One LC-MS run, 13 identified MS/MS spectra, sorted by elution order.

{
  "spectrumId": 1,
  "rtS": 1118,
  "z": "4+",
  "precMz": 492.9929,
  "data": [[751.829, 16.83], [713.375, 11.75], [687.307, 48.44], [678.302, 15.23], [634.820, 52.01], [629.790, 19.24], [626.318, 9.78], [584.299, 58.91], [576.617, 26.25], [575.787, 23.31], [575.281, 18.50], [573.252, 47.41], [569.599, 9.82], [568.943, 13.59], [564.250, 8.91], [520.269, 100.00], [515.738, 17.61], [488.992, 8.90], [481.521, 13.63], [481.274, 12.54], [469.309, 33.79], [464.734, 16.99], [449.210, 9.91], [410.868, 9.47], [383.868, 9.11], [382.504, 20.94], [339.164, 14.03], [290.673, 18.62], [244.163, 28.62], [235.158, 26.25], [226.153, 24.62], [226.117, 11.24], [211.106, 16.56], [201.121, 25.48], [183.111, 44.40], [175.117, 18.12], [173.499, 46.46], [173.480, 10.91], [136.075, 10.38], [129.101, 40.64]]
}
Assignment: EVQESQTQGSQGHRLER [fairly high, 90%]
Protein: Rho GTPase-activating protein 31 (Arhgap31, A6X8Z5); Protein's organism: Mus musculus; Residues the ladder does not order: E1-S5, G9-E16
Explained peaks: 175.117 -> y1, 201.121 -> a2, 211.106 -> b2-H2O, 339.164 -> b3-H2O, 520.269 -> y9++, 573.252 -> b5, 575.787 -> y10-NH3++, 584.299 -> y10++, 626.318 -> y11-NH3++, 634.820 -> y11++

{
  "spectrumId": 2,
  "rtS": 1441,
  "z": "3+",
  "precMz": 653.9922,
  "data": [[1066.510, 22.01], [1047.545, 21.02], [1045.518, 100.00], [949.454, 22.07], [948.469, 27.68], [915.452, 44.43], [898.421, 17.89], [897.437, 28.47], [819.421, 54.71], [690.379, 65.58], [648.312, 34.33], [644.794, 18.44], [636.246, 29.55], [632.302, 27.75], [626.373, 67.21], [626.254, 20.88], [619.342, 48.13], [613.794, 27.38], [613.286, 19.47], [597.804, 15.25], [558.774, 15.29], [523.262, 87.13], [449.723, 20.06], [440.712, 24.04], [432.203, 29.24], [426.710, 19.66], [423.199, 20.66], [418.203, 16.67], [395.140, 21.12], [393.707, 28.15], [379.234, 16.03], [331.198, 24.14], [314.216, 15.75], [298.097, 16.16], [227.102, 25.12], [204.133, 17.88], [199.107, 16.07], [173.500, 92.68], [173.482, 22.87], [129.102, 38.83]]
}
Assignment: ESKKENQAPEEAGTSGLGK [fairly high, 90%]
Protein: PCNA-associated factor (Pclaf, Q9CQX4); Protein's organism: Mus musculus; Residues the ladder does not order: E1-A8, G13-L17, G18-K19
Explained peaks: 129.102 -> y1-H2O, 199.107 -> int. PE-CO, 204.133 -> y2, 227.102 -> int. PE, 523.262 -> y11++, 619.342 -> y7, 648.312 -> precursor-NH3+++, 690.379 -> y8, 819.421 -> y9, 897.437 -> b8-H2O, 898.421 -> b8-NH3, 915.452 -> b8, 948.469 -> y10, 1045.518 -> y11

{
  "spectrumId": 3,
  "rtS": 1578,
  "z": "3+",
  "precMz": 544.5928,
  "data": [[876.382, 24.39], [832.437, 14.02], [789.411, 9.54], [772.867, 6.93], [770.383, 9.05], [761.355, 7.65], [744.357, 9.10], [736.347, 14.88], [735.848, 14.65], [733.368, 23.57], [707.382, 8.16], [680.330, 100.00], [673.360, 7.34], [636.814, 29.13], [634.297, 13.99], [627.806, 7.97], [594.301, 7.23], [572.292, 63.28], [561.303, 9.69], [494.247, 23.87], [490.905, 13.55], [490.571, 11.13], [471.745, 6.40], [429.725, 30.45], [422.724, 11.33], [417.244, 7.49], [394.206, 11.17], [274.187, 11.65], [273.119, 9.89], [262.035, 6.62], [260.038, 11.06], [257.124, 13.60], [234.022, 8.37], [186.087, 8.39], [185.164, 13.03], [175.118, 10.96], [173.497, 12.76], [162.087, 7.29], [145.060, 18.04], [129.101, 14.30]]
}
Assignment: SGQSEGVEAPEETRR [high, 99%]
Protein: Apolipoprotein B receptor (Apobr, Q8VBT6); Protein's organism: Mus musculus; Residues the ladder does not order: G6-V7, P10-E11, E12-R14
Explained peaks: 145.060 -> b2, 175.118 -> y1, 186.087 -> int. GQ, 273.119 -> b3, 394.206 -> y6++, 429.725 -> y7++, 494.247 -> y8++, 561.303 -> y4, 572.292 -> y10++, 627.806 -> y11-H2O++, 636.814 -> y11++, 680.330 -> y12++, 735.848 -> y13-NH3++, 736.347 -> y13-NH3++ isotope, 744.357 -> y13++, 770.383 -> y6-NH3, 772.867 -> y14++

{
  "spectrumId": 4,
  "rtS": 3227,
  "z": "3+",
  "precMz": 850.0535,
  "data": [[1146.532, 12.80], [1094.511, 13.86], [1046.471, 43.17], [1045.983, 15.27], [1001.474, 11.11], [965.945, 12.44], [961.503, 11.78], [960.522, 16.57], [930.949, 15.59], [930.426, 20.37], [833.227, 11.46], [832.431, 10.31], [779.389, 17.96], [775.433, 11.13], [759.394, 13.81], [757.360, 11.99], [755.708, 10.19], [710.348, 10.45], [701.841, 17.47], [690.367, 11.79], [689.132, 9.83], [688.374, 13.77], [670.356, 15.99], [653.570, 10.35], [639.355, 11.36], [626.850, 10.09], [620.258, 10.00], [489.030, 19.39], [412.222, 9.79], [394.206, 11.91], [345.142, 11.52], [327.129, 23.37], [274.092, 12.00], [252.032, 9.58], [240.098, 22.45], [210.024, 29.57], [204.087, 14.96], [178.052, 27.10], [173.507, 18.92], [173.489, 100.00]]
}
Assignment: EQSIC[+57.0215]AAEEQPTEDGQSDANKIK [fairly high, 90%]
Protein: Translocation protein SEC63 homolog (Sec63, Q8VHE0); Protein's organism: Mus musculus; Residues the ladder does not order: E1-S3, A7-Q10, P11-D14, G15-Q16, S17-K23
Explained peaks: 240.098 -> b2-H2O, 327.129 -> b3-H2O, 345.142 -> b3, 701.841 -> y13++, 757.360 -> y14-NH3++, 775.433 -> y7, 930.426 -> y17++, 960.522 -> y9, 965.945 -> y18++, 1045.983 -> y19++

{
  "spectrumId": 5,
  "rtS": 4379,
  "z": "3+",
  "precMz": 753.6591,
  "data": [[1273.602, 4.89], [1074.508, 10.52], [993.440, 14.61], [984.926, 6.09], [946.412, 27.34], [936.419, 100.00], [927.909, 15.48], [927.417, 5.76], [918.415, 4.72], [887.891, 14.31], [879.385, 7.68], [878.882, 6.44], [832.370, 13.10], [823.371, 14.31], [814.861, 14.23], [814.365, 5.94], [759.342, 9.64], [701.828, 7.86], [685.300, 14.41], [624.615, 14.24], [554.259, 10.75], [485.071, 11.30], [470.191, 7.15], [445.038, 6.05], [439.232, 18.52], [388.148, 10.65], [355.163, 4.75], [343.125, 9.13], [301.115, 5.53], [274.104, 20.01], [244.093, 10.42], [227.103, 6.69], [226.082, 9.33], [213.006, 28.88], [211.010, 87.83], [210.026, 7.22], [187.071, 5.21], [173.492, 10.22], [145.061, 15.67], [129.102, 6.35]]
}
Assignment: SGENPEQDEAQKNFMDTYR [high, 99%]
Protein: Sterol O-acyltransferase 1 (Soat1, Q61263); Protein's organism: Mus musculus; Residues the ladder does not order: S1-G2, A10-Q11, T17-R19
Explained peaks: 145.061 -> b2, 187.071 -> int. GE, 226.082 -> int. EN-H2O, 227.103 -> int. PE, 244.093 -> int. EN, 274.104 -> b3, 301.115 -> int. GEN, 355.163 -> int. PEQ, 388.148 -> b4, 439.232 -> y3, 470.191 -> int. ENPE, 554.259 -> y4, 685.300 -> y5, 701.828 -> y11++, 759.342 -> y12++, 814.365 -> y6-H2O, 814.861 -> y13-NH3++, 823.371 -> y13++, 832.370 -> y6, 878.882 -> y14-H2O++, 879.385 -> y14-NH3++, 887.891 -> y14++, 927.417 -> y15-H2O++, 927.909 -> y15-NH3++, 936.419 -> y15++, 946.412 -> y7, 984.926 -> y16-NH3++, 993.440 -> y16++, 1074.508 -> y8, 1273.602 -> y10

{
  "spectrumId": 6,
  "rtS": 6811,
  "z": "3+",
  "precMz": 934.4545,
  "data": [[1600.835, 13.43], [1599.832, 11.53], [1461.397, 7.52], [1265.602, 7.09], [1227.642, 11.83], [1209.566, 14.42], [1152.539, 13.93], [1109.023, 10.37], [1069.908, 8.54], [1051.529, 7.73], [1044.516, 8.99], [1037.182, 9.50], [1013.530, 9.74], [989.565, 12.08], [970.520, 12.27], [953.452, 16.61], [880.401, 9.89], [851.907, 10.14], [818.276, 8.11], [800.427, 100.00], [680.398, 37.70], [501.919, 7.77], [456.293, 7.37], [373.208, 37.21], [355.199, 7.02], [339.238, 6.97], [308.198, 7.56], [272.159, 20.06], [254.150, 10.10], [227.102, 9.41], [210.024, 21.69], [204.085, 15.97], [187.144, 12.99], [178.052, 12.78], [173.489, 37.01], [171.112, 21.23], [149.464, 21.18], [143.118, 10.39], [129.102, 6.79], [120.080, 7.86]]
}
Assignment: VATLNSEEENDPPTYKDAFPPLPEK [fairly high, 90%]
Protein: Vigilin (Hdlbp, Q8VDJ3); Protein's organism: Mus musculus; Residues the ladder does not order: V1-A2, L4-D11, P12-K16, D17-F19, P20-L22, P23-K25
Explained peaks: 120.080 -> F immonium, 129.102 -> y1-H2O, 143.118 -> a2, 171.112 -> b2, 227.102 -> int. PE, 254.150 -> b3-H2O, 272.159 -> b3, 308.198 -> int. PPL, 355.199 -> y3-H2O, 373.208 -> y3, 680.398 -> y6, 800.427 -> y14++, 1013.530 -> y9, 1265.602 -> y22++, 1599.832 -> y14, 1600.835 -> y14 isotope

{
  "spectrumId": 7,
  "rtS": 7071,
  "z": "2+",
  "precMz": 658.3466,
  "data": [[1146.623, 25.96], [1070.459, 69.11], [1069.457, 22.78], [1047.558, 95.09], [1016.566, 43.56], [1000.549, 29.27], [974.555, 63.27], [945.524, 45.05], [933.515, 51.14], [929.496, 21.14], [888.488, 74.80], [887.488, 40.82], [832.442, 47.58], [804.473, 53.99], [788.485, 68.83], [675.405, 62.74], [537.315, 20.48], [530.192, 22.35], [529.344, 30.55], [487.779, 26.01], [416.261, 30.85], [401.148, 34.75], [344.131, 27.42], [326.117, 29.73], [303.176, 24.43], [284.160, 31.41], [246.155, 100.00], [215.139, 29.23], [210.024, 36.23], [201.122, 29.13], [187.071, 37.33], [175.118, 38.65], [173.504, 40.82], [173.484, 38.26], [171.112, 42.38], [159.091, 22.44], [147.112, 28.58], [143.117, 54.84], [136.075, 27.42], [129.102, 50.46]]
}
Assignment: EGSPLKEESLAR [fairly high, 90%]
Protein: Ermin (Ermn, Q5EBJ4); Protein's organism: Mus musculus; Residues the ladder does not order: E1-G2, S3-P4, K6-L10
Explained peaks: 175.118 -> y1, 187.071 -> b2, 246.155 -> y2, 832.442 -> y7, 945.524 -> y8
Probable co-eluting peptide: GIVNEQFLLQR (2+, m/z 658.87): 171.112 -> b2, 303.176 -> y2, 416.261 -> y3, 529.344 -> y4, 804.473 -> y6, 933.515 -> y7, 1047.558 -> y8, 1146.623 -> y9

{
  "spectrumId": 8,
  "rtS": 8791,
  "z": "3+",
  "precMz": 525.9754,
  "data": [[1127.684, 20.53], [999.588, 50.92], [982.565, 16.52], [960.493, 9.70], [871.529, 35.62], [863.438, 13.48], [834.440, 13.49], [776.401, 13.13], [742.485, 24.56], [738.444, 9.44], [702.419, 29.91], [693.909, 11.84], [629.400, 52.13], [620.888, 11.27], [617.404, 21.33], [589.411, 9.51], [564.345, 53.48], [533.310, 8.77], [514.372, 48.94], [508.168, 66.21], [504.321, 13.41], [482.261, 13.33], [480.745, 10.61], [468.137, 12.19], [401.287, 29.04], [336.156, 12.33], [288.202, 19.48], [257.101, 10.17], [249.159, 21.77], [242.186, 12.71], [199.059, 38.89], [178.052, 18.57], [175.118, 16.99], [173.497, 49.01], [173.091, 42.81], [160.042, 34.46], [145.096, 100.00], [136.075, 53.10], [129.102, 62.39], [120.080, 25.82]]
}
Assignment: TAYLKQELDLLLR [high, 99%]
Protein: Alpha-N-acetylglucosaminidase (Naglu, O88325); Protein's organism: Mus musculus; Residues the ladder does not order: T1-A2
Explained peaks: 136.075 -> Y immonium, 145.096 -> a2, 173.091 -> b2, 175.118 -> y1, 242.186 -> int. LK, 288.202 -> y2, 336.156 -> b3, 401.287 -> y3, 514.372 -> y4, 533.310 -> int. YLKQ, 564.345 -> y9++, 620.888 -> y10++, 629.400 -> y5, 693.909 -> y11-NH3++, 702.419 -> y11++, 742.485 -> y6, 834.440 -> b7, 871.529 -> y7, 982.565 -> y8-NH3, 999.588 -> y8, 1127.684 -> y9

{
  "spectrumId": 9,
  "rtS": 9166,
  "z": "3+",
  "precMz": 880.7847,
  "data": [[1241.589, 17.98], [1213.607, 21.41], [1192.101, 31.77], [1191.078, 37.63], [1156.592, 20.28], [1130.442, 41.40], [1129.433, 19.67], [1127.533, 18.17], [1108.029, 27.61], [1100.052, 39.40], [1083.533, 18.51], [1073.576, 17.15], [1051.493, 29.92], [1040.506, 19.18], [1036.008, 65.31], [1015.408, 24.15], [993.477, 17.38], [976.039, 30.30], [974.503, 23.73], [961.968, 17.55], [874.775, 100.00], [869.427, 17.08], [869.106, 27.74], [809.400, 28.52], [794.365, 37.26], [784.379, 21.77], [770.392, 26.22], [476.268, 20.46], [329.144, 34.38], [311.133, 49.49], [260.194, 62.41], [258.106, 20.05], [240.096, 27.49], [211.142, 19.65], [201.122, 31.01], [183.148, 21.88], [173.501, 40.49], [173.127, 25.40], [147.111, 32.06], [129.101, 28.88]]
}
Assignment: EQALKTDLSDLTDHVQQLETDLK [high, 99%]
Residues the ladder does not order: E1-Q2, T6-D10, L11-H14, L18-E19, T20-D21
Explained peaks: 129.101 -> y1-H2O, 147.111 -> y1, 173.127 -> int. LS-CO, 201.122 -> int. LS, 240.096 -> b2-H2O, 258.106 -> b2, 260.194 -> y2, 311.133 -> b3-H2O, 329.144 -> b3, 476.268 -> y4, 770.392 -> y13++, 784.379 -> b14++, 874.775 -> precursor-H2O+++, 961.968 -> b17++, 974.503 -> y8, 1036.008 -> y18++, 1073.576 -> y9, 1083.533 -> b10-H2O, 1100.052 -> y19++, 1156.592 -> y20++, 1191.078 -> b21++, 1192.101 -> y21++

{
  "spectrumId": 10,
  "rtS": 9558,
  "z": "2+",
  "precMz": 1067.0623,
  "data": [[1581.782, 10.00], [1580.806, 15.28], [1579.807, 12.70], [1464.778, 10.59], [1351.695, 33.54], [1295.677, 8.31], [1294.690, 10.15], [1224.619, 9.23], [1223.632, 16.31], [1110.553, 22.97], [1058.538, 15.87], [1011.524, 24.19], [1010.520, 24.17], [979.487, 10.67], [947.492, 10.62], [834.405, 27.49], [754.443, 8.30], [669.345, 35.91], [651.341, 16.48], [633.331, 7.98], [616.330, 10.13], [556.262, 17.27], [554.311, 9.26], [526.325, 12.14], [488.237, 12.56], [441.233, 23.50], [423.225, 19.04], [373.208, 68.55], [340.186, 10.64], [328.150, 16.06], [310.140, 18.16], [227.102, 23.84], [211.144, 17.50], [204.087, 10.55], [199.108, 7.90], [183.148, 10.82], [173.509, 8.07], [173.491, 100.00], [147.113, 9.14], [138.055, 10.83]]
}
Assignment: LPETIDLGALYLSMKDPEK [high, 99%]
Protein: Pleckstrin (Plek, Q9JHK5); Protein's organism: Mus musculus; Residues the ladder does not order: G8-A9, S13-M14, P17-E18
Explained peaks: 147.113 -> y1, 183.148 -> a2, 199.108 -> int. PE-CO, 211.144 -> b2, 227.102 -> int. PE, 310.140 -> int. PET-H2O, 328.150 -> int. PET, 340.186 -> b3, 373.208 -> y3, 423.225 -> b4-H2O, 441.233 -> b4, 488.237 -> y4, 556.262 -> int. PETID, 616.330 -> y5, 651.341 -> b6-H2O, 669.345 -> b6, 834.405 -> y7, 947.492 -> y8, 1010.520 -> y18++, 1058.538 -> precursor-NH3++, 1110.553 -> y9, 1223.632 -> y10, 1351.695 -> y12, 1464.778 -> y13, 1579.807 -> y14, 1580.806 -> y14 isotope

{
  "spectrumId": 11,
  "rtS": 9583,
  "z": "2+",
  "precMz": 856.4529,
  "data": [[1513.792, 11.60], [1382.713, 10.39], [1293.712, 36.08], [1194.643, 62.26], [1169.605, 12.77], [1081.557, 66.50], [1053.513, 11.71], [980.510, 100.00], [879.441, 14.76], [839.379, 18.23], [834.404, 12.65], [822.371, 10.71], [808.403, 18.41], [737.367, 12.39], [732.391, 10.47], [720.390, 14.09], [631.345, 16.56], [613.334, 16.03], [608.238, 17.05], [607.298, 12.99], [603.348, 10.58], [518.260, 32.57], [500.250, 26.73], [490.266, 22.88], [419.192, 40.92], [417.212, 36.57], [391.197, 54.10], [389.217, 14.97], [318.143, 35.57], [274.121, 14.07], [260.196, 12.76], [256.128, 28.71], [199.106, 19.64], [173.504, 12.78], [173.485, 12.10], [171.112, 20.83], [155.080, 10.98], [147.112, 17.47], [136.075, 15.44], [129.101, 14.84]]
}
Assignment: TPGYVITPYTMDLLK [high, 99%]
Protein: Glutamine--tRNA ligase (Qars1, Q8BML9); Protein's organism: Mus musculus; Residues the ladder does not order: T1-P2, P8-Y9, T10-L13
Explained peaks: 129.101 -> y1-H2O, 136.075 -> Y immonium, 147.112 -> y1, 155.080 -> int. PG, 171.112 -> a2, 199.106 -> b2, 256.128 -> b3, 260.196 -> y2, 318.143 -> int. PGY, 391.197 -> a4, 417.212 -> int. PGYV, 419.192 -> b4, 490.266 -> a5, 500.250 -> b5-H2O, 518.260 -> b5, 603.348 -> a6, 608.238 -> int. PYTMD, 613.334 -> b6-H2O, 631.345 -> b6, 720.390 -> y6, 732.391 -> b7, 980.510 -> y8, 1081.557 -> y9, 1194.643 -> y10, 1293.712 -> y11, 1513.792 -> y13

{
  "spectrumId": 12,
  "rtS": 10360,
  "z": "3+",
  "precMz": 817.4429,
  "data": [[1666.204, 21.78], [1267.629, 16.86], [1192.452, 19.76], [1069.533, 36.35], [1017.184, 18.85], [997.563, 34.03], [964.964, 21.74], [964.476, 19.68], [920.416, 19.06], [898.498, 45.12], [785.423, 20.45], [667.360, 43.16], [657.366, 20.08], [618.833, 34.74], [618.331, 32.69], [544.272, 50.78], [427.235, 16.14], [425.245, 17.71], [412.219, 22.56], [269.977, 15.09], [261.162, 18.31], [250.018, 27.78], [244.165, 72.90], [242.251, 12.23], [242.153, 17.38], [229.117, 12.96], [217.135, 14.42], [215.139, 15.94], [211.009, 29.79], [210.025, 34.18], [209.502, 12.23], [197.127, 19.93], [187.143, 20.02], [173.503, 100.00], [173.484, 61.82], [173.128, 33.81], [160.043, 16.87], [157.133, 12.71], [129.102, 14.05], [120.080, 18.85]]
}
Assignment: GAITSIAALDDPQSIVLQLGQDPK [fairly high, 90%]
Protein: Endoglin (Eng, Q63961); Protein's organism: Mus musculus; Residues the ladder does not order: G1-I3, T4-I15, G20-D22, P23-K24
Explained peaks: 129.102 -> y1-H2O, 242.153 -> b3, 244.165 -> y2, 412.219 -> b5-H2O, 544.272 -> y5, 657.366 -> y6, 785.423 -> y7, 898.498 -> y8, 997.563 -> y9

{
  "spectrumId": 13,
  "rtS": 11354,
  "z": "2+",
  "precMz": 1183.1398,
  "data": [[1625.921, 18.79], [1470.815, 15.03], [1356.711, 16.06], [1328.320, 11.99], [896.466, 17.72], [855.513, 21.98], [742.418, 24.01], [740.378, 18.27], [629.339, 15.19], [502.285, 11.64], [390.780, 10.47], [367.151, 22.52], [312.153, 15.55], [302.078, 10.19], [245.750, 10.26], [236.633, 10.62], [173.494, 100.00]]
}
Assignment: LSDPVDLGVISDWLLLQTPQR [fairly high, 90%]
Protein: Low affinity immunoglobulin gamma Fc region receptor III (Fcgr3, P08508); Protein's organism: Mus musculus; Residues the ladder does not order: L1-L7, G8-V9, S11-L14, Q17-R21
Explained peaks: 312.153 -> int. DPV, 629.339 -> y5, 740.378 -> b7, 742.418 -> y6, 855.513 -> y7, 896.466 -> b9, 1356.711 -> y11, 1625.921 -> y14

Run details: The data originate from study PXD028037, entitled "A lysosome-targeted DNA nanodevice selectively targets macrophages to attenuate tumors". The sample was prepared from Mus musculus. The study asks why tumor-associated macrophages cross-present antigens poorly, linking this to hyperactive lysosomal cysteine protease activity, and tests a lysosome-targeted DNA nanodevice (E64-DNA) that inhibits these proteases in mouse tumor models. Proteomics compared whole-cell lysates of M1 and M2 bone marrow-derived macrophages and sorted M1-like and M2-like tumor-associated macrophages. Proteolysis was carried out with trypsin. The instrument in this experiment was Orbitrap Fusion Lumos; ions were fragmented by HCD.